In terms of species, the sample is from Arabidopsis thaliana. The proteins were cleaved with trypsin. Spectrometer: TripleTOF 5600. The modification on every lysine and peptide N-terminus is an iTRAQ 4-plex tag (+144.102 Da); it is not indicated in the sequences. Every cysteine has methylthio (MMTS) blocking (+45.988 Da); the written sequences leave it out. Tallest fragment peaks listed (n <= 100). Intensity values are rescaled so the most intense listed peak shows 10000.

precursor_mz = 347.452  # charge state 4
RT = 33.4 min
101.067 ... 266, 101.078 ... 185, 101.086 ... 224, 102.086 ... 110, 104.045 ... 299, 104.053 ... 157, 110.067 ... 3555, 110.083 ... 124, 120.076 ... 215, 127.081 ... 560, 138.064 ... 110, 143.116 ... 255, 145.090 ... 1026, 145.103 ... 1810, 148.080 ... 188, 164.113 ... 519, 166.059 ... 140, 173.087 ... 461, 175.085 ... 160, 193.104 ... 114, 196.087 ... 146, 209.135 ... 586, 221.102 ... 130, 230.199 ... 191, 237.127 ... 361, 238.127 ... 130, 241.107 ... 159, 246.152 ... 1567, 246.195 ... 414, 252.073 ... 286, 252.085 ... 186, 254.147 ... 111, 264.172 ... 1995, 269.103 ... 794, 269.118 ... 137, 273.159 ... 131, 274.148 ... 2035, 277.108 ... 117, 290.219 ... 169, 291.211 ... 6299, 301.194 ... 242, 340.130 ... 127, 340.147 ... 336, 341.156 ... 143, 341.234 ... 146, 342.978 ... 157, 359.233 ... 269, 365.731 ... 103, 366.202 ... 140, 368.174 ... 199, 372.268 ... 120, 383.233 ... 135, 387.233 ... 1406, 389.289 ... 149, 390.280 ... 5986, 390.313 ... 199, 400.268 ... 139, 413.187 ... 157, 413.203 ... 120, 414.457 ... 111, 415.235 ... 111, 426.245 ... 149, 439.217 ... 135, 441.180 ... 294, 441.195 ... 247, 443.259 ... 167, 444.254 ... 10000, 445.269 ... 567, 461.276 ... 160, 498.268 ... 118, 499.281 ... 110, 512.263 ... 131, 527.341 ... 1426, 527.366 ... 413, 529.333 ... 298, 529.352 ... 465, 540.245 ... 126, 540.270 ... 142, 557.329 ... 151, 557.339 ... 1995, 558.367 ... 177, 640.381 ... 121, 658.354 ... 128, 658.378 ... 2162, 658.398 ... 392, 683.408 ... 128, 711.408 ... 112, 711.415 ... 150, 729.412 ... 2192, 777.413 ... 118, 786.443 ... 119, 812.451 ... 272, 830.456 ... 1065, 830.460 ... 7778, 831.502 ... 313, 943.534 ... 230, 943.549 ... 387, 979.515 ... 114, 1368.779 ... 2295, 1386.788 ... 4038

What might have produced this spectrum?
  ELGITAMHVK, probability 99%

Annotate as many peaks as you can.
y1 at 291.21; y2 at 390.28; y3 at 527.34; y3++ at 264.17; y4 at 658.38; y6 at 830.46; y7 at 943.55; y9++ at 557.33; b1 at 274.15; b2 at 387.23; b3 at 444.25; b4 at 557.34; b6 at 729.41; y2-H2O at 372.27; y6-H2O at 812.45; b3-H2O at 426.25; b5-H2O at 640.38; b6-H2O at 711.42; b8-H2O at 979.52; a1 at 246.15; a2 at 359.23; parent at 1386.79; int MH at 269.10; int MHV at 368.17; M immonium at 104.05

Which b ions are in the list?
b1, b2, b3, b4 and b6.